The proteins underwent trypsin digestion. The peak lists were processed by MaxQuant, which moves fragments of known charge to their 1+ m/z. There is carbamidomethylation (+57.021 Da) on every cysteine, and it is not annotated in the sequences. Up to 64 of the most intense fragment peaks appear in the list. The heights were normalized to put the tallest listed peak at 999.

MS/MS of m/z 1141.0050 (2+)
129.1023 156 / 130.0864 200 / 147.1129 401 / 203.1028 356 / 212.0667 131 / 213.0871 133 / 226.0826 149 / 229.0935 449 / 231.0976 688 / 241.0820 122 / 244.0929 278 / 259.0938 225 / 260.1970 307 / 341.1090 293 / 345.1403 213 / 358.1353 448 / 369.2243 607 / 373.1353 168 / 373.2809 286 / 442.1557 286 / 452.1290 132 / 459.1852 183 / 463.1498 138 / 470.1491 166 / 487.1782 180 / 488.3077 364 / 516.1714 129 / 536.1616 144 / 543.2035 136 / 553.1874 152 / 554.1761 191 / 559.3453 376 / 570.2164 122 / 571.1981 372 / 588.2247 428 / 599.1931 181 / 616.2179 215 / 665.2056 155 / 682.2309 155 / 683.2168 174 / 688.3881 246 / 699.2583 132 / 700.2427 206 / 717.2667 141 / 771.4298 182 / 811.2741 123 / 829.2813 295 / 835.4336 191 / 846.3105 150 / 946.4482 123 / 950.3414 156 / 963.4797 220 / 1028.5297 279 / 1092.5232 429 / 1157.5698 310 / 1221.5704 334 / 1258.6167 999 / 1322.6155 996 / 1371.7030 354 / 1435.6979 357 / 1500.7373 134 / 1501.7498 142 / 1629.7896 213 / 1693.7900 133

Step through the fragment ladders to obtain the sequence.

At charge 2+, a precursor m/z of 1141.0050 gives a neutral mass of 2279.995 Da.

Stepping through the y ions from the C-terminus, beginning from water plus a proton (19.018):
y1 147.1129: +128.0951 = K
y2 260.1970: +113.0841 = L/I
y3 373.2809: +113.0839 = L/I
y4 488.3077: +115.0268 = D
y5 559.3453: +71.0376 = A
y6 688.3881: +129.0428 = E
y8 963.4797: +275.0916 = a gap that may be M(+15.99) + Q (this step gives no order)
y9 1092.5232: +129.0435 = E
y10 1221.5704: +129.0472 = E
y11 1322.6155: +101.0451 = T
y12 1435.6979: +113.0824 = L/I
y14 1693.7900: +258.0921 = perhaps E + E
From the last y ion to the intact peptide (MH+): 587.21 = an unresolved gap

b series, N-terminal end first, starting from the mass of a proton (1.007):
b2 231.0976: +230.0903 = a gap that may be E + T, or M + V (this step gives no order)
b3 345.1403: +114.0427 = N
b4 459.1852: +114.0449 = N
b5 588.2247: +129.0395 = E
b6 717.2667: +129.0420 = E
b7 846.3105: +129.0438 = E

From these steps alone: [230.0903]NNEEELTEE[275.0916]EADLLK. L = Leu or Ile.

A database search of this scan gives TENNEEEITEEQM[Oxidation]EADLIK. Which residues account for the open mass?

TE accounts for the 230.0903 gap (calc. 230.090).
QM[Oxidation] accounts for the 275.0916 gap (calc. 275.094).
The whole peptide comes to 2279.995 Da, against 2279.995 measured.

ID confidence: 99%
What each peak is: 129.1023: y1-H2O, 130.0864: y1-NH3, 147.1129: y1, 203.1028: a2, 213.0871: b2-H2O, 226.0826: int(EN-H2O), 229.0935: int(NN), 231.0976: b2, 241.0820: int(EE-H2O), 244.0929: int(EN), 259.0938: int(EE), 260.1970: y2, 345.1403: b3, 358.1353: int(ENN), 373.1353: int(NEE), 373.2809: y3, 442.1557: b4-NH3, 459.1852: b4, 463.1498: int(M[Oxidation]EAD), 487.1782: int(ENNE), 488.3077: y4, 559.3453: y5, 570.2164: b5-H2O, 571.1981: b5-NH3, 588.2247: b5, 688.3881: y6, 699.2583: b6-H2O, 700.2427: b6-NH3, 717.2667: b6, 771.4298: y7-CH4SO, 829.2813: b7-NH3, 846.3105: b7, 946.4482: y8-NH3, 963.4797: y8, 1028.5297: y9-CH4SO, 1092.5232: y9, 1157.5698: y10-CH4SO, 1221.5704: y10, 1258.6167: y11-CH4SO, 1322.6155: y11, 1371.7030: y12-CH4SO, 1435.6979: y12, 1500.7373: y13-CH4SO, 1501.7498: y13-CH4SO isotope, 1629.7896: y14-CH4SO, 1693.7900: y14